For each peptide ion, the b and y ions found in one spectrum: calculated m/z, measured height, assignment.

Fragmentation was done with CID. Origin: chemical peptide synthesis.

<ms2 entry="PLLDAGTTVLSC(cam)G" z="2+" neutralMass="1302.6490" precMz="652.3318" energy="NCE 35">
<mass_to_charge>211.144 236.070 323.102 324.228 436.186 439.255 510.292 535.254 567.314 636.302 668.361 737.350 769.409 794.371 865.408 868.477 980.435 981.562 1068.594</mass_to_charge>
<h>5 12 22 10 43 12 12 20 10 100 10 5 25 25 18 45 20 55 18</h>
<annotation>"b2" "y2" "y3" "b3" "y4" "b4" "b5" "y5" "b6" "y6" "b7" "y7" "b8" "y8" "y9" "b9" "y10" "b10" "b11"</annotation>
</ms2>

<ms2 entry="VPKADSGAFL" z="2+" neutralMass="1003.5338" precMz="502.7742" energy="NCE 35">
<mass_to_charge>197.128 279.170 325.223 350.207 363.693 396.261 407.229 437.227 453.240 494.261 511.287 598.320 609.288 655.341 680.325 726.378 808.420 873.446 905.473</mass_to_charge>
<h>4 49 4 2 8 3 1 71 82 3 9 4 1 5 4 100 14 51 15</h>
<annotation>"b2" "y2" "b3" "y3" "b8++" "b4" "y4" "b9++" "y9++" "y5" "b5" "b6" "y6" "b7" "y7" "b8" "y8" "b9" "y9"</annotation>
</ms2>

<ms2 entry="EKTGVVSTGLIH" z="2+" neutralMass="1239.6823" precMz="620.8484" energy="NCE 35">
<mass_to_charge>258.145 269.161 359.193 439.266 486.772 515.282 540.314 543.314 556.327 614.351 627.346 701.383 726.414 802.430 825.483 882.504 972.536 983.552 1085.620</mass_to_charge>
<h>17 10 14 10 3 14 17 14 28 7 38 7 100 3 17 34 7 86 38</h>
<annotation>"b2" "y2" "b3" "y4" "b10++" "b5" "y5" "b11++" "y11++" "b6" "y6" "b7" "y7" "b8" "y8" "y9" "b10" "y10" "b11"</annotation>
</ms2>

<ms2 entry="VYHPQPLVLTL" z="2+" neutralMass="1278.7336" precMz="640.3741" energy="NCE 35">
<mass_to_charge>233.150 346.234 400.198 445.302 467.761 509.308 524.303 574.827 590.840 625.309 655.439 835.446 880.550 934.515 1047.599 1148.646</mass_to_charge>
<h>11 7 1 1 3 2 16 100 17 6 3 5 4 32 39 3</h>
<annotation>"y2" "y3" "b3" "y4" "b8++" "y9++" "b9++" "b10++" "y10++" "b5" "y6" "b7" "y8" "b8" "b9" "b10"</annotation>
</ms2>

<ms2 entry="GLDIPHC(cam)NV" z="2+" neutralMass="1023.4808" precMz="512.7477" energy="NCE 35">
<mass_to_charge>171.113 286.140 370.181 392.160 399.224 427.695 454.208 484.237 496.277 529.219 626.271 633.336 739.356 793.366 854.383 907.409</mass_to_charge>
<h>9 34 2 3 36 10 13 2 4 3 100 2 23 1 34 4</h>
<annotation>"b2" "b3" "y6++" "y3" "b4" "y7++" "b8++" "y8++" "b5" "y4" "y5" "b6" "y6" "b7" "y7" "b8"</annotation>
</ms2>